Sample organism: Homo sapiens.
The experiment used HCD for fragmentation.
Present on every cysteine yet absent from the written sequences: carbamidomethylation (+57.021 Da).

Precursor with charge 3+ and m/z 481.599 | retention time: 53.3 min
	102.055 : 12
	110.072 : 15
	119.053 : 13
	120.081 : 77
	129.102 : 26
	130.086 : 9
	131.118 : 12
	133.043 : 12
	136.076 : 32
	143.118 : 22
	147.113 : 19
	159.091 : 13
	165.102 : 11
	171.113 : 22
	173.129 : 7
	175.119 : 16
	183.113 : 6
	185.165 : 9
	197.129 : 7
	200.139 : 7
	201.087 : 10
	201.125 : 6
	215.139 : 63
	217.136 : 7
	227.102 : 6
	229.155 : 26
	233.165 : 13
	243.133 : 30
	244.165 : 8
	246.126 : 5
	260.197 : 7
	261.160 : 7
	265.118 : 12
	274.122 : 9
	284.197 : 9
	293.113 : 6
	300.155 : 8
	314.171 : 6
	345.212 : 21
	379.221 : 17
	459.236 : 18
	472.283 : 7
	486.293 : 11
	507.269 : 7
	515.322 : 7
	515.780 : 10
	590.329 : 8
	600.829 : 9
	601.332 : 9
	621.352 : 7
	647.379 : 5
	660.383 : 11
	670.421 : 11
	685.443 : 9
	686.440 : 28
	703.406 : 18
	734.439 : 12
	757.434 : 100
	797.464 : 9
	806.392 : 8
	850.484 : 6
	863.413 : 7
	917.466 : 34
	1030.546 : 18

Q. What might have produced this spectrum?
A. LEAVLCPPRYPK, probability 99%

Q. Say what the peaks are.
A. 102.055 imm. E | 129.102 y1-H2O+ | 130.086 y1-NH3+ | 133.043 imm. C(cam) | 136.076 imm. Y | 147.113 y1+ | 215.139 a2+ | 243.133 b2+ | 244.165 y2+ | 284.197 int AVL | 300.155 int EAV | 314.171 b3+ | 379.221 y6++ | 459.236 y7++ | 507.269 y8-NH3++ | 515.780 y8++ | 600.829 y10++ | 601.332 y10++ isotope | 660.383 y5+ | 757.434 y6+ | 917.466 y7+ | 1030.546 y8+

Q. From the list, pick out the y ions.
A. y1, y2, y5, y6, y7, y8 and y10.

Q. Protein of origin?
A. Chloride intracellular channel protein 1 (CLIC1, O00299), residues 84 to 95.

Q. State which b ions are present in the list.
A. b2 and b3.